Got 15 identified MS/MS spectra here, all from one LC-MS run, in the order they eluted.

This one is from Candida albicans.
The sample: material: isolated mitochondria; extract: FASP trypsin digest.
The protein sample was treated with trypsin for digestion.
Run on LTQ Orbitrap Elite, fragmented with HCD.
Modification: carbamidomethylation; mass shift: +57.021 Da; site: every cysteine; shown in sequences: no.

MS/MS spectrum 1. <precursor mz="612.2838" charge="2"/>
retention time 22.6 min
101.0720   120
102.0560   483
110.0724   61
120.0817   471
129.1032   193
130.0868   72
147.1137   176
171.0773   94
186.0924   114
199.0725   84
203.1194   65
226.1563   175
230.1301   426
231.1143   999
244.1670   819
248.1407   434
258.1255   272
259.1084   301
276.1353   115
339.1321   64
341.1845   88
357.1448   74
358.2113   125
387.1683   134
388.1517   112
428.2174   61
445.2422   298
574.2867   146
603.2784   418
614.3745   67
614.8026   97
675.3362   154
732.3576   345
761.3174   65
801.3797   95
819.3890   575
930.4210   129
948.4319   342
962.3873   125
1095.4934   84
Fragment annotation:
mz,ion
147.1137,y1 +K
244.1670,y2 +P
358.2113,y3 +N
445.2422,y4 +S
574.2867,y5 +E
675.3362,y6 +T
732.3576,y7 +G
819.3890,y8 +S
948.4319,y9 +E
1095.4934,y10 +F
276.1353,b2 +QF
129.1032,y1-H2O
130.0868,y1-NH3
226.1563,y2-H2O
341.1845,y3-NH3
428.2174,y4-NH3
801.3797,y8-H2O
930.4210,y9-H2O
258.1255,b2-H2O
259.1084,b2-NH3
387.1683,b3-H2O
388.1517,b3-NH3
761.3174,b7-H2O
962.3873,b9-H2O
101.0720,a1
248.1407,a2
603.2784,precursor-H2O 2+
102.0560,immonium E
120.0817,immonium F
First choice: QFESGTESNPK
Confidence: high, 99%
Mods: none
Theoretical neutral mass: 1222.5466 Da
Intensity explained: 76%
Organism: Candida albicans

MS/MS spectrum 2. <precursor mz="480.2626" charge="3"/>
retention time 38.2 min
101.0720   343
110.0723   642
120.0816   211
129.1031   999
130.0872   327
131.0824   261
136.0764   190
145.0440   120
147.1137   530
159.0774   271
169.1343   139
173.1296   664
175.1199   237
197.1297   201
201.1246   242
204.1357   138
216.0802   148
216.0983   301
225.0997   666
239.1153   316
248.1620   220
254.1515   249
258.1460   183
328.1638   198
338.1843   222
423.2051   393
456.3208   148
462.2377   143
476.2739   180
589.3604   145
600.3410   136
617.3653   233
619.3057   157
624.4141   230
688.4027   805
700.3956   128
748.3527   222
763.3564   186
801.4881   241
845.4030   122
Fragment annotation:
mz,ion
147.1137,y1 +K
763.3564,y6
239.1153,b2 +HT
129.1031,y1-H2O
130.0872,y1-NH3
258.1460,y2-NH3
101.0720,immonium Q
110.0723,immonium H
120.0816,immonium F
First choice: HTPVLKPDEFQK
Confidence: fairly high, 90%
Mods: none
Theoretical neutral mass: 1437.7616 Da
Intensity explained: 33%
Organism: Candida albicans

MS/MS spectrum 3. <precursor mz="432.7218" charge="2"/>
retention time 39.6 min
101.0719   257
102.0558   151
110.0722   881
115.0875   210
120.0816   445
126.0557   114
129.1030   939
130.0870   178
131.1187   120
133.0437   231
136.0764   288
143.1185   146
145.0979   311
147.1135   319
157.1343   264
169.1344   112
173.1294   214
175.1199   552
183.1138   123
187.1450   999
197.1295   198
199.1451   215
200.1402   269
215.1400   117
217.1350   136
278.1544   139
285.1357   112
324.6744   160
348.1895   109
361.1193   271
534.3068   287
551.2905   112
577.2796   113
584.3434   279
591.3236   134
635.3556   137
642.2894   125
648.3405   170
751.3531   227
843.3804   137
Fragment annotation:
mz,ion
147.1135,y1 +K
278.1544,y2 +M
591.3236,y5 +EAL
751.3531,y6 +C
129.1030,y1-H2O
130.0870,y1-NH3
102.0558,immonium E
133.0437,immonium C(cam)
First choice: ICEALMK
Confidence: fairly high, 90%
Mods: only the fixed ones
Theoretical neutral mass: 863.4245 Da
Intensity explained: 23%
Organism: Candida albicans

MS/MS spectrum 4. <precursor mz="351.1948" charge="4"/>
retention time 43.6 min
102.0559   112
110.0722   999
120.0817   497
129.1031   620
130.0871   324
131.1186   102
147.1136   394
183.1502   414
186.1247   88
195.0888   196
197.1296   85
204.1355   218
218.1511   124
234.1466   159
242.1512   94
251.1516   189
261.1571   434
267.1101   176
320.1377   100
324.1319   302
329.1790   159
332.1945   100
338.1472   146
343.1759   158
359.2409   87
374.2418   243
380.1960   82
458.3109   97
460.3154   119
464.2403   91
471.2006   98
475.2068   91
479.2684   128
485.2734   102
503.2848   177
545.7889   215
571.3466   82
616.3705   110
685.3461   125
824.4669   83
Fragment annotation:
mz,ion
147.1136,y1 +K
204.1355,y2 +G
261.1571,y3 +G
374.2418,y4 +L
503.2848,y5 +E
616.3705,y6 +I
824.4669,y8 +AH
545.7889,y10 2+ +HE
129.1031,y1-H2O
130.0871,y1-NH3
186.1247,y2-H2O
485.2734,y5-H2O
251.1516,LH internal
267.1101,HE internal
320.1377,HEA-H2O internal
338.1472,HEA internal
380.1960,LHE internal
475.2068,HEAH internal
685.3461,PLHEAH internal
102.0559,immonium E
110.0722,immonium H
First choice: TPLHEAHIELGGK
Confidence: high, 99%
Mods: none
Theoretical neutral mass: 1400.7412 Da
Intensity explained: 62%
Organism: Candida albicans

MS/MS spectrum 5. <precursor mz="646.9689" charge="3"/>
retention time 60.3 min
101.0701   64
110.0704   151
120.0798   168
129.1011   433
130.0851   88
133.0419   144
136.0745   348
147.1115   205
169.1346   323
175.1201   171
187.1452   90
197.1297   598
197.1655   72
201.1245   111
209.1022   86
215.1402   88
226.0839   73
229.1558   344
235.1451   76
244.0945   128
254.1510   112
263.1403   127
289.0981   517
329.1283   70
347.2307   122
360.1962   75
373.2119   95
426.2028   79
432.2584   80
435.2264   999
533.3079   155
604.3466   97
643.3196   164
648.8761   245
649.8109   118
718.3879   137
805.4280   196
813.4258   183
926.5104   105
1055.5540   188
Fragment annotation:
mz,ion
175.1201,y1 +R
432.2584,y4 +SVA
533.3079,y5 +T
604.3466,y6 +A
718.3879,y7 +N
805.4280,y8 +S
244.0945,b2 +EN
226.0839,b2-H2O
426.2028,b4-H2O
First choice: ENVTSGCASDLSNATSVAR
Confidence: fairly high, 90%
Mods: only the fixed ones
Theoretical neutral mass: 1937.8749 Da
Intensity explained: 15%
Organism: Candida albicans

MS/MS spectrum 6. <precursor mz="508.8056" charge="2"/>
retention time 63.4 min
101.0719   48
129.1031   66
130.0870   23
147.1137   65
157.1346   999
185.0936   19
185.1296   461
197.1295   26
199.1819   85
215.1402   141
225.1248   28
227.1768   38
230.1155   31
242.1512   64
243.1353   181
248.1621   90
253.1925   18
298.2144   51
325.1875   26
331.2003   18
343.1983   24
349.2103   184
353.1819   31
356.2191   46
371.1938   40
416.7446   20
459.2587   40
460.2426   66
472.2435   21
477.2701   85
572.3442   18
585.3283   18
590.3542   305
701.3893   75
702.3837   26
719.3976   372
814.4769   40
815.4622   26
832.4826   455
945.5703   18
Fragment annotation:
mz,ion
147.1137,y1 +K
248.1621,y2 +T
349.2103,y3 +T
477.2701,y4 +Q
590.3542,y5 +L
719.3976,y6 +E
832.4826,y7 +L
416.7446,y7 2+
945.5703,y8 +L
185.1296,b2 +AL
298.2144,b3 +L
129.1031,y1-H2O
130.0870,y1-NH3
331.2003,y3-H2O
459.2587,y4-H2O
460.2426,y4-NH3
572.3442,y5-H2O
701.3893,y6-H2O
814.4769,y7-H2O
815.4622,y7-NH3
157.1346,a2
199.1819,LL-CO internal
215.1402,LE-CO internal
225.1248,LE-H2O internal
227.1768,LL internal
230.1155,QT internal
242.1512,LQ internal
243.1353,LE internal
325.1875,LQT-H2O internal
343.1983,LQT internal
353.1819,ELQ-H2O internal
356.2191,LLE internal
371.1938,ELQ internal
472.2435,ELQT internal
101.0719,immonium Q
First choice: ALLELQTTK
Confidence: high, 99%
Mods: none
Theoretical neutral mass: 1015.5914 Da
Intensity explained: 98%
Organism: Candida albicans

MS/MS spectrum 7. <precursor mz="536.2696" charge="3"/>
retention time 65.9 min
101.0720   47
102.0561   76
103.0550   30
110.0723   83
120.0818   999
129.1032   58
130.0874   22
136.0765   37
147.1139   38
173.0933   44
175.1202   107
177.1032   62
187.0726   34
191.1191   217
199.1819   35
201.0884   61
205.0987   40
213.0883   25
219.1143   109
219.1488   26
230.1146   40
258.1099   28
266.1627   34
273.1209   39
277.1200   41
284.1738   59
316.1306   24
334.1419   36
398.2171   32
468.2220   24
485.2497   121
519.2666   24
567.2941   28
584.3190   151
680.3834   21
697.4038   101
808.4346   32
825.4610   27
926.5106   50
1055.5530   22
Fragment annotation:
mz,ion
147.1139,y1 +K
284.1738,y2 +H
398.2171,y3 +N
485.2497,y4 +S
584.3190,y5 +V
697.4038,y6 +I
825.4610,y7 +Q
926.5106,y8 +T
1055.5530,y9 +E
219.1143,b2 +FA
129.1032,y1-H2O
130.0874,y1-NH3
266.1627,y2-H2O
468.2220,y4-NH3
567.2941,y5-NH3
680.3834,y6-NH3
808.4346,y7-NH3
191.1191,a2
173.0933,AE-CO internal
177.1032,GF-CO internal
187.0726,EG internal
201.0884,AE internal
205.0987,GF internal
230.1146,TQ internal
258.1099,AEG internal
277.1200,FE internal
316.1306,EGF-H2O internal
334.1419,EGF internal
101.0720,immonium Q
102.0561,immonium E
110.0723,immonium H
120.0818,immonium F
First choice: FAEGFETQIVSNHK
Confidence: high, 99%
Mods: none
Theoretical neutral mass: 1605.7787 Da
Intensity explained: 90%
Organism: Candida albicans

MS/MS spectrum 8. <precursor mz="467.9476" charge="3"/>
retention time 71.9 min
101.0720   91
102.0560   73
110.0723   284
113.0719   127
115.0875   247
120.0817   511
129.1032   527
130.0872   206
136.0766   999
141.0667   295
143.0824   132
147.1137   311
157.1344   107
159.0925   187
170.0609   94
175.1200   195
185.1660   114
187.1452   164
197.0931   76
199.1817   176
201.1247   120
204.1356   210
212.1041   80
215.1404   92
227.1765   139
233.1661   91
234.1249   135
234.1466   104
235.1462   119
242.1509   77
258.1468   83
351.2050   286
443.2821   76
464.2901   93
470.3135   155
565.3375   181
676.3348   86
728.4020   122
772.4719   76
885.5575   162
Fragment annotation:
mz,ion
147.1137,y1 +K
234.1466,y2 +S
772.4719,y7
885.5575,y8 +L
443.2821,y8 2+
143.0824,b2 +AA
129.1032,y1-H2O
130.0872,y1-NH3
115.0875,a2
120.0817,immonium F
First choice: AANFILARPTLSK
Confidence: fairly high, 90%
Mods: none
Theoretical neutral mass: 1400.8140 Da
Intensity explained: 32%
Organism: Candida albicans

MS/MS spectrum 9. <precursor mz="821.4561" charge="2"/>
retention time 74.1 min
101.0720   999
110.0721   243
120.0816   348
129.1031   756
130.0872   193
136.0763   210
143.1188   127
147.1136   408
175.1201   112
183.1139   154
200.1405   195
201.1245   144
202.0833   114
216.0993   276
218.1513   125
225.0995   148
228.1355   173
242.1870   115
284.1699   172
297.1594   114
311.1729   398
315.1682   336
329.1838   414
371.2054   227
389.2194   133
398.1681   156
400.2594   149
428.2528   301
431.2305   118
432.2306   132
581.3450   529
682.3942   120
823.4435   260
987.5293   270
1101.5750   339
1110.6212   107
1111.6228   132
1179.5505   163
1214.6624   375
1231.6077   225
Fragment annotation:
mz,ion
147.1136,y1 +K
284.1699,y2 +H
371.2054,y3 +S
581.3450,y5 +PI
682.3942,y6 +T
987.5293,y9 +GTF
1101.5750,y10 +N
1214.6624,y11 +L
201.1245,b2 +LS
329.1838,b3 +Q
428.2528,b4 +V
129.1031,y1-H2O
130.0872,y1-NH3
183.1139,b2-H2O
311.1729,b3-H2O
400.2594,a4
200.1405,QV-CO internal
216.0993,SQ internal
225.0995,SH internal
228.1355,QV internal
297.1594,SQV-H2O internal
315.1682,SQV internal
101.0720,immonium Q
110.0721,immonium H
120.0816,immonium F
First choice: LSQVLNGTFTPISHK
Confidence: high, 99%
Mods: none
Theoretical neutral mass: 1640.8886 Da
Intensity explained: 78%
Organism: Candida albicans

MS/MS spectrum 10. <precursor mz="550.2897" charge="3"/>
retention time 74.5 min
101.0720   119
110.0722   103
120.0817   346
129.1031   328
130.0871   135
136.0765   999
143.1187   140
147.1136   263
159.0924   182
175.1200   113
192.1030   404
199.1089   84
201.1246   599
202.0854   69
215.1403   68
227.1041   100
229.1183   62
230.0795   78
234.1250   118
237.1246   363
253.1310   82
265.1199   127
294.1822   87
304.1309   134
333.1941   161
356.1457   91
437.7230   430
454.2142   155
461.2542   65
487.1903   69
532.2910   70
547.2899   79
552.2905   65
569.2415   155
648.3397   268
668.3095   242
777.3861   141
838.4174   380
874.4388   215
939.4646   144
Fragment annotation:
mz,ion
147.1136,y1 +K
333.1941,y2 +W
547.2899,y4 +DV
648.3397,y5 +T
461.2542,b4
532.2910,b5 +A
129.1031,y1-H2O
130.0871,y1-NH3
101.0720,immonium Q
120.0817,immonium F
159.0924,immonium W
First choice: KQGFANQNITDVWK
Confidence: fairly high, 90%
Mods: none
Theoretical neutral mass: 1647.8369 Da
Intensity explained: 26%
Organism: Candida albicans

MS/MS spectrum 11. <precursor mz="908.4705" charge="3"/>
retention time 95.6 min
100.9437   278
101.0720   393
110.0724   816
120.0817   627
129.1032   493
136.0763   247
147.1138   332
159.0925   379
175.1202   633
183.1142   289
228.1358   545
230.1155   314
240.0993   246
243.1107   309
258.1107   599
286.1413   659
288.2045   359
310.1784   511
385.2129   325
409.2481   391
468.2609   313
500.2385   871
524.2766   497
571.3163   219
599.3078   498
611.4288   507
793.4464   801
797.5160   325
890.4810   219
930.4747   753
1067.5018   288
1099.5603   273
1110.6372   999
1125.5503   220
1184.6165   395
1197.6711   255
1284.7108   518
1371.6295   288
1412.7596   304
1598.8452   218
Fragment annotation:
mz,ion
175.1202,y1 +R
288.2045,y2 +L
611.4288,y5 +PLL
797.5160,y6 +W
1110.6372,y9 +PSE
1197.6711,y10 +S
1284.7108,y11 +S
1412.7596,y12 +Q
1598.8452,y13 +W
1099.5603,y18 2+
1184.6165,y20 2+ +GL
228.1358,b2 +IN
1125.5503,b10
101.0720,immonium Q
110.0724,immonium H
159.0925,immonium W
First choice: INQGLTSHHHWQSSPSEWPLLLR
Confidence: high, 99%
Mods: none
Theoretical neutral mass: 2722.3728 Da
Intensity explained: 41%
Organism: Candida albicans

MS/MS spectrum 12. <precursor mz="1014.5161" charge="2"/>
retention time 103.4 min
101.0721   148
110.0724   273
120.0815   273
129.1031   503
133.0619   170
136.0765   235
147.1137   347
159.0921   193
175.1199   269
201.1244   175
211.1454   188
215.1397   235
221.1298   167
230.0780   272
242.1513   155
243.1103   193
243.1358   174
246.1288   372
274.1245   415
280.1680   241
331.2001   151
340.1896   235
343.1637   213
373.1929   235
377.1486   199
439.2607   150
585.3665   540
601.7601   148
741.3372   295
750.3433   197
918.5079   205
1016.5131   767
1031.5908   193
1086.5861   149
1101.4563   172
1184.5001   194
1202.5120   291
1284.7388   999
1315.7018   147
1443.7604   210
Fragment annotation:
mz,ion
147.1137,y1 +K
1086.5861,y9
1443.7604,y12 +EDL
243.1358,b2 +EI
129.1031,y1-H2O
215.1397,a2
101.0721,immonium Q
First choice: EIDNLEDLNNQLNDLKK
Confidence: fairly high, 90%
Mods: none
Theoretical neutral mass: 2027.0171 Da
Intensity explained: 17%
Organism: Candida albicans

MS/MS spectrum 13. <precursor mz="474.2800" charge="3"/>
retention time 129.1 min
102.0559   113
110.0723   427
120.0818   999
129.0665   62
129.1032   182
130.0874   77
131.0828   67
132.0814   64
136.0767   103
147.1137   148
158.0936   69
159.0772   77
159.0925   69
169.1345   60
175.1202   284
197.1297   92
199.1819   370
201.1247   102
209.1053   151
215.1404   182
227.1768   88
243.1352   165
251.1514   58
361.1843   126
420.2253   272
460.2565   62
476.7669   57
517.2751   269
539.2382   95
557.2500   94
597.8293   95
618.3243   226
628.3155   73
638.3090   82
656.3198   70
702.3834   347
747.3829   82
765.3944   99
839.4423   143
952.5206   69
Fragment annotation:
mz,ion
175.1202,y1 +R
702.3834,y6
839.4423,y7 +H
420.2253,y7 2+
952.5206,y8 +L
476.7669,y8 2+
597.8293,y10 2+ +LE
227.1768,b2 +LI
158.0936,y1-NH3
199.1819,a2
102.0559,immonium E
110.0723,immonium H
First choice: LILELHGEEIVR
Confidence: fairly high, 90%
Mods: none
Theoretical neutral mass: 1419.8086 Da
Intensity explained: 37%
Organism: Candida albicans

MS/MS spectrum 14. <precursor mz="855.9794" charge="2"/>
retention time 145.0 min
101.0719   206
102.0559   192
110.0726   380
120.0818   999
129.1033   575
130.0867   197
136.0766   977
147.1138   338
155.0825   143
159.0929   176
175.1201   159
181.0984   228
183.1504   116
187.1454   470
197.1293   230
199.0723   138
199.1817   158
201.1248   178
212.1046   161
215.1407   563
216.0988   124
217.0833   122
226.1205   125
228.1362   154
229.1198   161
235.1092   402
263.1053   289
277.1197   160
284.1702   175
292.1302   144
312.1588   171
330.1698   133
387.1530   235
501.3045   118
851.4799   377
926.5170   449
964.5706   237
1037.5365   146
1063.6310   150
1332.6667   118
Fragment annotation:
mz,ion
147.1138,y1 +K
284.1702,y2 +H
926.5170,y8
215.1407,b2 +TL
129.1033,y1-H2O
130.0867,y1-NH3
1037.5365,y9-NH3
197.1293,b2-H2O
187.1454,a2
101.0719,immonium Q
110.0726,immonium H
120.0818,immonium F
First choice: TLIDTLQPFVDALHK
Confidence: fairly high, 90%
Mods: none
Theoretical neutral mass: 1709.9352 Da
Intensity explained: 45%
Organism: Candida albicans

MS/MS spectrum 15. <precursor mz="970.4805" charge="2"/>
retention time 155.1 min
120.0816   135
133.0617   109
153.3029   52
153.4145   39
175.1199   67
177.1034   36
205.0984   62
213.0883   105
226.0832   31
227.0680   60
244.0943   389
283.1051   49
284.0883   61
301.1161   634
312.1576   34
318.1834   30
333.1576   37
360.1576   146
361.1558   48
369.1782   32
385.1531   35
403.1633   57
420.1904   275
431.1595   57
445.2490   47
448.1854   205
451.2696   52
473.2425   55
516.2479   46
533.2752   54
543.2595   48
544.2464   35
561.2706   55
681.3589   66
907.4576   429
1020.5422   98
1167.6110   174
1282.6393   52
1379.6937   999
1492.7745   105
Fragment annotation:
mz,ion
175.1199,y1 +R
451.2696,y3 +YI
681.3589,y5 +TE
907.4576,y7 +PE
1020.5422,y8 +L
1167.6110,y9 +F
1282.6393,y10 +D
1379.6937,y11 +P
1492.7745,y12 +L
244.0943,b2 +DQ
301.1161,b3 +G
448.1854,b4 +F
561.2706,b5 +L
226.0832,b2-H2O
227.0680,b2-NH3
283.1051,b3-H2O
284.0883,b3-NH3
431.1595,b4-NH3
543.2595,b5-H2O
544.2464,b5-NH3
420.1904,a4
533.2752,a5
177.1034,GF-CO internal
205.0984,GF internal
213.0883,PD internal
318.1834,GFL internal
333.1576,QGF internal
360.1576,PDF internal
473.2425,FLPD internal
120.0816,immonium F
First choice: DQGFLPDFLPETEYIR
Confidence: high, 99%
Mods: none
Theoretical neutral mass: 1938.9363 Da
Intensity explained: 90%
Organism: Candida albicans